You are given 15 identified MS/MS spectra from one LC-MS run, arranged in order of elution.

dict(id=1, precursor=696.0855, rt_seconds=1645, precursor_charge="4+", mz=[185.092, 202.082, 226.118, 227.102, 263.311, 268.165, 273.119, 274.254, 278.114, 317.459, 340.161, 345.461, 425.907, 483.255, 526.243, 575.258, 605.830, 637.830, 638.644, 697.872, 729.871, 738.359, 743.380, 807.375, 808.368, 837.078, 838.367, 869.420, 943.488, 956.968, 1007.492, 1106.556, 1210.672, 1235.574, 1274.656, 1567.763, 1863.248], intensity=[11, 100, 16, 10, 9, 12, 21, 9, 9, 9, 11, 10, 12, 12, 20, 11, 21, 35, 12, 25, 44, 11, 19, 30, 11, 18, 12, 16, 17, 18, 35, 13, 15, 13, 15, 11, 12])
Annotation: 807.375 -> y6; 1007.492 -> y8; 1106.556 -> y9; 1274.656 -> y11; 637.830 -> y11^2; 729.871 -> y13^2; 956.968 -> y17^2; 837.078 -> y22^3; 202.082 -> b2; 273.119 -> b3; 869.420 -> b8; 743.380 -> y6-CH4SO; 605.830 -> y11-CH4SO^2; 697.872 -> y13-CH4SO^2; 185.092 -> int. PS; 226.118 -> int. PQ; 227.102 -> int. PE; 268.165 -> int. PAV; 340.161 -> int. NPQ; 483.255 -> int. PEQK
First choice: SNAPEQKNPQNDPSPAVSLNDQM[Oxidation]KR, high, 90%
Modifications: oxidation on M23; Calculated monoisotopic mass: 2780.3148 Da; Mass error: -0.7 ppm; Bonds covered: 8 of 24

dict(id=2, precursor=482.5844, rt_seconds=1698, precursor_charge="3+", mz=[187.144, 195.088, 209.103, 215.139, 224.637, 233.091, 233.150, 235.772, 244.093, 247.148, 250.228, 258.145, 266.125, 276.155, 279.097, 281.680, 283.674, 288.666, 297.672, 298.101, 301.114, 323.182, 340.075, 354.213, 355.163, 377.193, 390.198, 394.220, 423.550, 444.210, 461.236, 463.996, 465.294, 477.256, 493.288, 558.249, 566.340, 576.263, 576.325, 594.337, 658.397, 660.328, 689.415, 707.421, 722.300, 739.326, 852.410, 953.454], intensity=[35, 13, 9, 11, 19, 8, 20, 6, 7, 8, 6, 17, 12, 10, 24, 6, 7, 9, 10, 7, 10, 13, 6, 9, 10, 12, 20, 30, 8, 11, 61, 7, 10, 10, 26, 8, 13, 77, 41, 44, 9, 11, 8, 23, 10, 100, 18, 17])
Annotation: 276.155 -> y2; 390.198 -> y3; 461.236 -> y4; 576.263 -> y5; 739.326 -> y6; 852.410 -> y7; 953.454 -> y8; 323.182 -> b3; 394.220 -> b4; 493.288 -> b5; 247.148 -> b5^2; 594.337 -> b6; 297.672 -> b6^2; 707.421 -> b7; 354.213 -> b7^2; 258.145 -> y2-H2O; 444.210 -> y4-NH3; 558.249 -> y5-H2O; 722.300 -> y6-NH3; 377.193 -> b4-NH3; 576.325 -> b6-H2O; 288.666 -> b6-H2O^2; 689.415 -> b7-H2O; 465.294 -> a5; 566.340 -> a6; 187.144 -> int. TI-CO; 195.088 -> int. GH; 209.103 -> int. HA; 215.139 -> int. TI; 244.093 -> int. NE; 266.125 -> int. GHA; 279.097 -> int. YD; 301.114 -> int. DAN
First choice: KGHAVTIYDANEK, very high, 99%
Modifications: none; Calculated monoisotopic mass: 1444.7310 Da; Mass error: +0.2 ppm; Bonds covered: 9 of 12

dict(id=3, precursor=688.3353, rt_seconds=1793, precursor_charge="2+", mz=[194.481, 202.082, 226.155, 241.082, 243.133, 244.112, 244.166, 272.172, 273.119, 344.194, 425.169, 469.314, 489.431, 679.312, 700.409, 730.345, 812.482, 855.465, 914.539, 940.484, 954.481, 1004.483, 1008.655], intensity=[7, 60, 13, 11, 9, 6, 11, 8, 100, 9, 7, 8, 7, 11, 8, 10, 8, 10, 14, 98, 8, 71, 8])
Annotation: 679.312 -> y6; 1004.483 -> y9; 202.082 -> b2; 273.119 -> b3; 730.345 -> y7-CH4SO; 940.484 -> y9-CH4SO
First choice: SNAVPLDASAM[Oxidation]QR, high, 90%
Modifications: oxidation on M11; Calculated monoisotopic mass: 1374.6562 Da; Mass error: -0.1 ppm; Bonds covered: 4 of 12

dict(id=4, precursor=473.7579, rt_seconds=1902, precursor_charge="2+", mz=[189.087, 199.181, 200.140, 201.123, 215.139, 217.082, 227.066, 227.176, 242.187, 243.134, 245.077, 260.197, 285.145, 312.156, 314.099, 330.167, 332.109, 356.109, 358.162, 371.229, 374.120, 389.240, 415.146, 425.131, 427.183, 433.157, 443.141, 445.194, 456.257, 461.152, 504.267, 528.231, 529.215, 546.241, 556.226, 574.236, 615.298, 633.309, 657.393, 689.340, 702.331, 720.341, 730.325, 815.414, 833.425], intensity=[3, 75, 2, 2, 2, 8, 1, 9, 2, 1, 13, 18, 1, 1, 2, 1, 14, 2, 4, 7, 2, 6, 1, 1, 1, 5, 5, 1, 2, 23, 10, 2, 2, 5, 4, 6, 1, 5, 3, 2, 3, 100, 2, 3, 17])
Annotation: 260.197 -> y2; 389.240 -> y3; 504.267 -> y4; 633.309 -> y5; 720.341 -> y6; 833.425 -> y7; 227.176 -> b2; 242.187 -> y2-H2O; 371.229 -> y3-H2O; 615.298 -> y5-H2O; 702.331 -> y6-H2O; 815.414 -> y7-H2O; 199.181 -> a2; 189.087 -> int. SE-CO; 201.123 -> int. IS; 215.139 -> int. EL-CO; 217.082 -> int. SE; 227.066 -> int. ED-H2O; 243.134 -> int. EL; 245.077 -> int. ED; 312.156 -> int. ISE-H2O; 314.099 -> int. SED-H2O; 330.167 -> int. ISE; 332.109 -> int. SED; 356.109 -> int. EDE-H2O; 358.162 -> int. DEL; 374.120 -> int. EDE; 445.194 -> int. ISED; 461.152 -> int. SEDE
First choice: LISEDELK, very high, 98%
Modifications: none; Calculated monoisotopic mass: 945.5019 Da; Mass error: -0.7 ppm; Bonds covered: 6 of 7

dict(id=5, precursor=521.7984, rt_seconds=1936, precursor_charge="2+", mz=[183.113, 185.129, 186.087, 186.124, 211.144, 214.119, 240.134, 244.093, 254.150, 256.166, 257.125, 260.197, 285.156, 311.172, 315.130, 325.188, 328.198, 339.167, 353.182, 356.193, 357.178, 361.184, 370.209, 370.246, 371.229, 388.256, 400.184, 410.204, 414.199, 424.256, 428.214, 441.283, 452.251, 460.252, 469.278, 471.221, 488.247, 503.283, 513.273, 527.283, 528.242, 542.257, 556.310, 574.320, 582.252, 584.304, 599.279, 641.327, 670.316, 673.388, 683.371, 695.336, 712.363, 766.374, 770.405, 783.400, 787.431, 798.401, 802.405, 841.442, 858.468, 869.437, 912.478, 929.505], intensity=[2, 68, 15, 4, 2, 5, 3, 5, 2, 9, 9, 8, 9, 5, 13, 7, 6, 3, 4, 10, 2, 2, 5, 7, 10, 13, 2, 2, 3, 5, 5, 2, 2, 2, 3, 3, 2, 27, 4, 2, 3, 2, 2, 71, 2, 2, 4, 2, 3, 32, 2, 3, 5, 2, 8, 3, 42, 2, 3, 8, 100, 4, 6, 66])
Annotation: 260.197 -> y2; 388.256 -> y3; 503.283 -> y4; 574.320 -> y5; 673.388 -> y6; 787.431 -> y7; 858.468 -> y8; 929.505 -> y9; 185.129 -> b2; 256.166 -> b3; 370.209 -> b4; 469.278 -> b5; 783.400 -> b8; 370.246 -> y3-H2O; 371.229 -> y3-NH3; 556.310 -> y5-H2O; 770.405 -> y7-NH3; 841.442 -> y8-NH3; 912.478 -> y9-NH3; 353.182 -> b4-NH3; 452.251 -> b5-NH3; 766.374 -> b8-NH3; 441.283 -> a5; 186.087 -> int. AN; 186.124 -> int. NV-CO; 214.119 -> int. NV; 244.093 -> int. DQ; 257.125 -> int. AAN; 285.156 -> int. ANV; 315.130 -> int. ADQ; 356.193 -> int. AANV; 357.178 -> int. DQL; 400.184 -> int. NVAD; 414.199 -> int. VADQ; 428.214 -> int. ADQL
First choice: IAANVADQLK, very high, 99%
Modifications: none; Calculated monoisotopic mass: 1041.5819 Da; Mass error: +0.4 ppm; Bonds covered: 8 of 9

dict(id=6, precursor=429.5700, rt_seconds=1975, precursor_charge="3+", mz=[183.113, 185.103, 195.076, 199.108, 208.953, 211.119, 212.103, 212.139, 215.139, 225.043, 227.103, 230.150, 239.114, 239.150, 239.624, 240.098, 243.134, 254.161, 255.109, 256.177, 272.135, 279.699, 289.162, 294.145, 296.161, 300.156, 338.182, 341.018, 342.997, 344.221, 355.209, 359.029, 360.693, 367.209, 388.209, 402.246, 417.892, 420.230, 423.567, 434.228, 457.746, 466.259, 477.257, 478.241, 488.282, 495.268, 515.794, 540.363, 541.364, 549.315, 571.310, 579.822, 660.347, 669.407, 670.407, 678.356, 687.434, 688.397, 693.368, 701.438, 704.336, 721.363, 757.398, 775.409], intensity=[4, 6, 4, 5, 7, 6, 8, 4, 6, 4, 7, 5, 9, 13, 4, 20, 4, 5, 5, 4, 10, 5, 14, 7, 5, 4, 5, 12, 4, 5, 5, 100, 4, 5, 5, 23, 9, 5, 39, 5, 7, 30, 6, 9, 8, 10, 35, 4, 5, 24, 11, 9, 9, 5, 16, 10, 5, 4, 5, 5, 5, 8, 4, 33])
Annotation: 289.162 -> y2; 402.246 -> y3; 549.315 -> y4; 678.356 -> y5; 775.409 -> y6; 388.209 -> y6^2; 466.259 -> y7^2; 515.794 -> y8^2; 579.822 -> y9^2; 272.135 -> y2-NH3; 660.347 -> y5-H2O; 757.398 -> y6-H2O; 457.746 -> y7-NH3^2; 571.310 -> y9-NH3^2; 239.114 -> b2-H2O; 240.098 -> b2-NH3; 338.182 -> b3-H2O; 495.268 -> b4-NH3; 721.363 -> b6-NH3; 360.693 -> b6-H2O^2; 434.228 -> b7-H2O^2; 423.567 -> precursor-H2O^3; 199.108 -> int. PE-CO; 227.103 -> int. PE; 254.161 -> int. RP; 256.177 -> int. VR
First choice: QQVRPEFLNR, very high, 99%
Modifications: none; Calculated monoisotopic mass: 1285.6891 Da; Mass error: -0.7 ppm; Bonds covered: 8 of 9

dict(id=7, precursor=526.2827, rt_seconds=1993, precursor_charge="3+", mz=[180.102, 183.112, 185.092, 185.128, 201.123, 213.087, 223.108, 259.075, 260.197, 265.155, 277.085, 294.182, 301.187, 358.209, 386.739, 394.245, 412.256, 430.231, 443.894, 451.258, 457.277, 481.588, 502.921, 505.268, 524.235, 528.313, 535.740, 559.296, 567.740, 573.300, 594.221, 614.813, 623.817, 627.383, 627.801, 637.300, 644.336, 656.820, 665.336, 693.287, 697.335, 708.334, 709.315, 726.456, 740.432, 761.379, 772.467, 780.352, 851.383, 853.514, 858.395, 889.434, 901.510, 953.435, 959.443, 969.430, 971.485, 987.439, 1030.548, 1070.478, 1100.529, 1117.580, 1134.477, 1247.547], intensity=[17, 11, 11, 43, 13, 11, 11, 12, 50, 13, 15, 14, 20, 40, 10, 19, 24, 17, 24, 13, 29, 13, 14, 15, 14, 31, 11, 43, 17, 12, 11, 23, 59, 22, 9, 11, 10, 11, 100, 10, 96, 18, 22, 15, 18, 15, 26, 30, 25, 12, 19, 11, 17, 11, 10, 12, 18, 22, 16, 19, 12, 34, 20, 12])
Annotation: 294.182 -> y2; 524.235 -> y4; 709.315 -> y6; 780.352 -> y7; 851.383 -> y8; 627.383 -> b6; 726.456 -> b7
First choice: IKNGITVAAGQDDFK, high, 90%
Modifications: none; Calculated monoisotopic mass: 1575.8257 Da; Mass error: +0.4 ppm; Bonds covered: 6 of 14
Looks chimeric with: ALM[Oxidation]ESEELRNELK (3+), giving 185.128 -> b2; 260.197 -> y2; 772.467 -> y6; 901.510 -> y7; 1030.548 -> y8; 1117.580 -> y9

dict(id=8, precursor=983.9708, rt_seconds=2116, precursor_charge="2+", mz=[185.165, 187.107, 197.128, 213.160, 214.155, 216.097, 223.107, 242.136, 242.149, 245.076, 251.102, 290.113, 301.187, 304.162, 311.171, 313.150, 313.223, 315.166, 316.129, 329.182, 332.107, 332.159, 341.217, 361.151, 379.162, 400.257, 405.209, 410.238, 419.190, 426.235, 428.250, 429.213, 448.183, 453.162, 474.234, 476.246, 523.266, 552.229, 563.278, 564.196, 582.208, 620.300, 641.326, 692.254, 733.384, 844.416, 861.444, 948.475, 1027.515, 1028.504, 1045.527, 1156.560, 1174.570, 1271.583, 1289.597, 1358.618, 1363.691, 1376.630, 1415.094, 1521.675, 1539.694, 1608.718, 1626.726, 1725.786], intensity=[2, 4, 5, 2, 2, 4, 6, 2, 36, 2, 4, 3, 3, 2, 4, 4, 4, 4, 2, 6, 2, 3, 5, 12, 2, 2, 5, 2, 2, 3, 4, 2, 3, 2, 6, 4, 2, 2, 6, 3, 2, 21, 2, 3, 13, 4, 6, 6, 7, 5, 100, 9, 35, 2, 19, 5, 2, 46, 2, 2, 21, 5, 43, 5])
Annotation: 304.162 -> y2; 405.209 -> y3; 476.246 -> y4; 563.278 -> y5; 620.300 -> y6; 733.384 -> y7; 861.444 -> y8; 948.475 -> y9; 1045.527 -> y10; 523.266 -> y10^2; 1174.570 -> y11; 1289.597 -> y12; 1376.630 -> y13; 1539.694 -> y14; 1626.726 -> y15; 1725.786 -> y16; 242.149 -> b3; 341.217 -> b4; 428.250 -> b5; 844.416 -> y8-NH3; 1027.515 -> y10-H2O; 1028.504 -> y10-NH3; 1156.560 -> y11-H2O; 1271.583 -> y12-H2O; 1358.618 -> y13-H2O; 1521.675 -> y14-H2O; 1608.718 -> y15-H2O; 410.238 -> b5-H2O; 214.155 -> a3; 313.223 -> a4; 400.257 -> a5; 185.165 -> int. IV-CO; 187.107 -> int. VS; 213.160 -> int. IV; 216.097 -> int. SQ; 223.107 -> int. SY-CO; 245.076 -> int. DE; 251.102 -> int. SY; 311.171 -> int. SQL-H2O; 313.150 -> int. PSQ; 329.182 -> int. SQL; 332.107 -> int. SDE; 426.235 -> int. PSQL; 453.162 -> int. SYSD
First choice: GAIVSYSDEPSQLGSATER, very high, 99%
Modifications: none; Calculated monoisotopic mass: 1965.9280 Da; Mass error: -0.5 ppm; Bonds covered: 15 of 18

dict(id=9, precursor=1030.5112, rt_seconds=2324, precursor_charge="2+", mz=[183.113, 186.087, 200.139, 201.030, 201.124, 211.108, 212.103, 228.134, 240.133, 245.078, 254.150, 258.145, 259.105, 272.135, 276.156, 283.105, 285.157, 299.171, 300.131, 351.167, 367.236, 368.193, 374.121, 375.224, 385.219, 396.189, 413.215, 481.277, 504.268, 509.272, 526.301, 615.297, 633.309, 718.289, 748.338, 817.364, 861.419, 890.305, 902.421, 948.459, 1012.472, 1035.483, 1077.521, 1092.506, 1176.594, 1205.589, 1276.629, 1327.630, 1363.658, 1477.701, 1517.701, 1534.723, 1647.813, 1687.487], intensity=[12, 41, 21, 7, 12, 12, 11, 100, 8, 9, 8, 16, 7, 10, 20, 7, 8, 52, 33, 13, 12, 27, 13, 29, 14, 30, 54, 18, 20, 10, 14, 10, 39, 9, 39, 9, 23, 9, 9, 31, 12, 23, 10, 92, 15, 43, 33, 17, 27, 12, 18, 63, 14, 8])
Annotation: 276.156 -> y2; 375.224 -> y3; 504.268 -> y4; 633.309 -> y5; 748.338 -> y6; 861.419 -> y7; 948.459 -> y8; 1035.483 -> y9; 1092.506 -> y10; 1205.589 -> y11; 1276.629 -> y12; 1363.658 -> y13; 1477.701 -> y14; 1534.723 -> y15; 1647.813 -> y16; 228.134 -> b2; 299.171 -> b3; 413.215 -> b4; 526.301 -> b5; 258.145 -> y2-H2O; 615.297 -> y5-H2O; 1517.701 -> y15-NH3; 211.108 -> b2-NH3; 396.189 -> b4-NH3; 509.272 -> b5-NH3; 200.139 -> a2; 385.219 -> a4; 183.113 -> int. SI-H2O; 186.087 -> int. NA; 201.124 -> int. SI; 245.078 -> int. DE; 259.105 -> int. GNS; 285.157 -> int. NIG; 300.131 -> int. NAN; 374.121 -> int. DEE
First choice: INANIGNSALGSSIDEEVEK, very high, 99%
Modifications: none; Calculated monoisotopic mass: 2059.0069 Da; Mass error: +0.4 ppm; Bonds covered: 17 of 19

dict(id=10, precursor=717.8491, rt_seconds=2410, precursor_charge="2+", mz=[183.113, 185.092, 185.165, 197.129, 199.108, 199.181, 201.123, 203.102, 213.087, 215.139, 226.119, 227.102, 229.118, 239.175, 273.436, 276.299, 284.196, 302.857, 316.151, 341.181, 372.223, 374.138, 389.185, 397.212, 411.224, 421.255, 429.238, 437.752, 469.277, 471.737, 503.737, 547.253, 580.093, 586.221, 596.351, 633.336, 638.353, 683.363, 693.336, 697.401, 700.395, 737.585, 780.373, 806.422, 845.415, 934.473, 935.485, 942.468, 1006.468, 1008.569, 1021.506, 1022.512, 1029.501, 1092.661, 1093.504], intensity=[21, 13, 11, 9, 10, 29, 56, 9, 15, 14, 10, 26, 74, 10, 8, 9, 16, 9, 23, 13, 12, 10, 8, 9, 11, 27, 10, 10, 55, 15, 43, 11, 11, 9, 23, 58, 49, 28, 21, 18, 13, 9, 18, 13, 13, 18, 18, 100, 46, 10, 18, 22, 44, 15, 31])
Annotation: 421.255 -> y3; 633.336 -> y5; 780.373 -> y6; 1006.468 -> y8; 503.737 -> y8^2; 1093.504 -> y9; 547.253 -> y9^2; 229.118 -> b2; 429.238 -> b4; 845.415 -> y7-CH4SO; 942.468 -> y8-CH4SO; 471.737 -> y8-CH4SO^2; 1029.501 -> y9-CH4SO; 411.224 -> b4-H2O; 201.123 -> a2; 316.151 -> int. DIS; 374.138 -> int. PEM[Oxidation]; 586.221 -> int. PEM[Oxidation]PD
First choice: LDISPEM[Oxidation]PDFVR, very high, 99%
Modifications: oxidation on M7; Calculated monoisotopic mass: 1433.6861 Da; Mass error: -1.7 ppm; Bonds covered: 6 of 11

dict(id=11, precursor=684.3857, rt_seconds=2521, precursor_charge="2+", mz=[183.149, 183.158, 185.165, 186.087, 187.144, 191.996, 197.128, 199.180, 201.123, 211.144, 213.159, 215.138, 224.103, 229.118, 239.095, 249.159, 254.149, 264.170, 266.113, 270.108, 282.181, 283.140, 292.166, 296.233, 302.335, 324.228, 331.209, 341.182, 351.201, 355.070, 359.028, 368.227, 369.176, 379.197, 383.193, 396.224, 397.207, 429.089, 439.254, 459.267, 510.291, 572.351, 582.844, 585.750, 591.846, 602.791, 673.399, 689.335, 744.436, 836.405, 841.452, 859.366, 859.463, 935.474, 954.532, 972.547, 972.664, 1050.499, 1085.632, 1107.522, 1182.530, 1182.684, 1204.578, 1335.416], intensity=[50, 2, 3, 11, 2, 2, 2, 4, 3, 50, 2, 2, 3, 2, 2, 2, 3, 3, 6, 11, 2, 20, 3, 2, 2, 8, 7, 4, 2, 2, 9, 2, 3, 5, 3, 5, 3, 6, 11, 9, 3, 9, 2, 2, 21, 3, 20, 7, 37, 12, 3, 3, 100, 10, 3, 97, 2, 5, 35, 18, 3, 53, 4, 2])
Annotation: 331.209 -> y3; 459.267 -> y4; 572.351 -> y5; 673.399 -> y6; 744.436 -> y7; 859.463 -> y8; 972.547 -> y9; 1085.632 -> y10; 1182.684 -> y11; 591.846 -> y11^2; 186.087 -> b2; 283.140 -> b3; 396.224 -> b4; 841.452 -> y8-H2O; 954.532 -> y9-H2O; 582.844 -> y11-H2O^2; 266.113 -> b3-NH3; 379.197 -> b4-NH3; 368.227 -> a4; 183.149 -> int. PL-CO; 187.144 -> int. TL-CO; 197.128 -> int. TL-H2O; 201.123 -> int. ID-CO; 211.144 -> int. PL; 215.138 -> int. TL; 229.118 -> int. ID; 282.181 -> int. APL; 324.228 -> int. PLI; 439.254 -> int. PLID; 510.291 -> int. PLIDA
First choice: NAPLIDATLQGVR, very high, 99%
Modifications: none; Calculated monoisotopic mass: 1366.7569 Da; Mass error: -0.0 ppm; Bonds covered: 9 of 12

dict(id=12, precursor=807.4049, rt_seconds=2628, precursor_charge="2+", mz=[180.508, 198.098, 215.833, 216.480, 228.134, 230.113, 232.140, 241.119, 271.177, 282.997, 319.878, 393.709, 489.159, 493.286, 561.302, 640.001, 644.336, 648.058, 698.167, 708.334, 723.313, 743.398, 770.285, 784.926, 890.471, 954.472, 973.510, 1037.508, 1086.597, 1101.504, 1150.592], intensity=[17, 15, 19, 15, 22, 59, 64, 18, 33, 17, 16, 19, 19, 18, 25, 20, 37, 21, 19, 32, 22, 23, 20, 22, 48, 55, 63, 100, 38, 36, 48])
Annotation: 232.140 -> y2; 561.302 -> y5; 708.334 -> y6; 954.472 -> y8; 1101.504 -> y9; 644.336 -> y6-CH4SO; 890.471 -> y8-CH4SO; 1037.508 -> y9-CH4SO; 1150.592 -> y10-CH4SO
First choice: GITQIM[Oxidation]FVM[Oxidation]ITDGR, high, 90%
Modifications: oxidation on M6 and oxidation on M9; Calculated monoisotopic mass: 1612.7953 Da; Mass error: -0.0 ppm; Bonds covered: 5 of 13

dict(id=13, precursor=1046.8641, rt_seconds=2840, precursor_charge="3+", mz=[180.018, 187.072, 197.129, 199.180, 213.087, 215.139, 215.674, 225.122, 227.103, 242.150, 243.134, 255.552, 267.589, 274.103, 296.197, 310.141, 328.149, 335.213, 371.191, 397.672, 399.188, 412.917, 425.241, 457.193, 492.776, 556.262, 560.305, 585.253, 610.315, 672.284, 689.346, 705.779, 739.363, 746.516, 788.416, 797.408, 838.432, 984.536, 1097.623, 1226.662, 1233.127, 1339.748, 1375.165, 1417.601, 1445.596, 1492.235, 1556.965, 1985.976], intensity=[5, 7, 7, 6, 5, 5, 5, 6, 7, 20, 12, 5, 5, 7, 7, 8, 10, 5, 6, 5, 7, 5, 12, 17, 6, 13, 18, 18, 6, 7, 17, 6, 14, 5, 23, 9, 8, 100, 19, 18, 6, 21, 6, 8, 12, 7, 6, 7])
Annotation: 560.305 -> y5; 689.346 -> y6; 788.416 -> y7; 984.536 -> y9; 492.776 -> y9^2; 1097.623 -> y10; 1226.662 -> y11; 1339.748 -> y12; 242.150 -> b2; 797.408 -> b7; 225.122 -> b2-NH3; 187.072 -> int. GE; 197.129 -> int. PV; 213.087 -> int. PD; 215.139 -> int. EI-CO; 227.103 -> int. PE; 243.134 -> int. EI; 274.103 -> int. SGE; 296.197 -> int. PVV; 310.141 -> int. PET-H2O; 328.149 -> int. PET; 399.188 -> int. SPDV; 425.241 -> int. PVVE; 457.193 -> int. PETE; 556.262 -> int. PETEV; 585.253 -> int. PDVSGE; 610.315 -> int. PVVEGQ
First choice: IQPETEVAM[Oxidation]SPDVSGEIIELPVVEGQEVK, high, 90%
Modifications: oxidation on M9; Calculated monoisotopic mass: 3137.5690 Da; Mass error: +0.5 ppm; Bonds covered: 9 of 28

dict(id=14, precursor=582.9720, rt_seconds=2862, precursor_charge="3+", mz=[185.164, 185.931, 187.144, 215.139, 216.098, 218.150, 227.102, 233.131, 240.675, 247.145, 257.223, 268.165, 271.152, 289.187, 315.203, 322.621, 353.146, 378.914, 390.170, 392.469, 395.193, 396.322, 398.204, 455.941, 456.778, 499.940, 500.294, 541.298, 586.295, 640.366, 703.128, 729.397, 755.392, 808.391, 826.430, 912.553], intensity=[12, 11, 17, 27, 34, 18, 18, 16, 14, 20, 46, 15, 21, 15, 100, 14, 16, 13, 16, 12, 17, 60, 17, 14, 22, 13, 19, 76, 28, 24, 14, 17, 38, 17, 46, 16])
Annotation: 218.150 -> y2; 315.203 -> y3; 541.298 -> y5; 271.152 -> y5^2; 640.366 -> y6; 755.392 -> y7; 826.430 -> y8; 390.170 -> b3; 808.391 -> b7; 586.295 -> b5-H2O; 233.131 -> a2; 187.144 -> int. TL-CO; 215.139 -> int. TL; 227.102 -> int. PE; 395.193 -> int. PEPA
First choice: M[Oxidation]IETLFGIADVPEPAK, very high, 99%
Modifications: oxidation on M1; Calculated monoisotopic mass: 1745.8910 Da; Mass error: +1.8 ppm; Bonds covered: 8 of 15

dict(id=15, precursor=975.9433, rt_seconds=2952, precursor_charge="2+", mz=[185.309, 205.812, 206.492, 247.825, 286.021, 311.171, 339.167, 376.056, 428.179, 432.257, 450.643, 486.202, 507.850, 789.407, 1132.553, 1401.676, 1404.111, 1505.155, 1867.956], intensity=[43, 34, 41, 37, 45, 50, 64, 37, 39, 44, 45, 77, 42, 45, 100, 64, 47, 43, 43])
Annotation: 432.257 -> y4; 789.407 -> y7; 1132.553 -> y10; 339.167 -> b3; 486.202 -> b4; 311.171 -> a3
First choice: [Gln->pyro-Glu]-QNIM[Oxidation]SM[Oxidation]VDDIEDLTGVR, high, 90%
Modifications: cyclisation to pyroglutamate on the N-terminus, oxidation on M4 and oxidation on M6; Calculated monoisotopic mass: 1949.8710 Da; Mass error: +0.5 ppm; Bonds covered: 5 of 16

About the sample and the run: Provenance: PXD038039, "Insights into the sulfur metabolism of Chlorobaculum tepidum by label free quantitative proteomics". Sample source (organism): Chlorobaculum tepidum TLS. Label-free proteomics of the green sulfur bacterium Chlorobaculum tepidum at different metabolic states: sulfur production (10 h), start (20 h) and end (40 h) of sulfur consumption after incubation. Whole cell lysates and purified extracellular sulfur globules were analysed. Conditions of this sample: material: extracellular sulfur globules; time: 20 hours post incubation. For digestion, trypsin was used. Note that fragmentation was by HCD.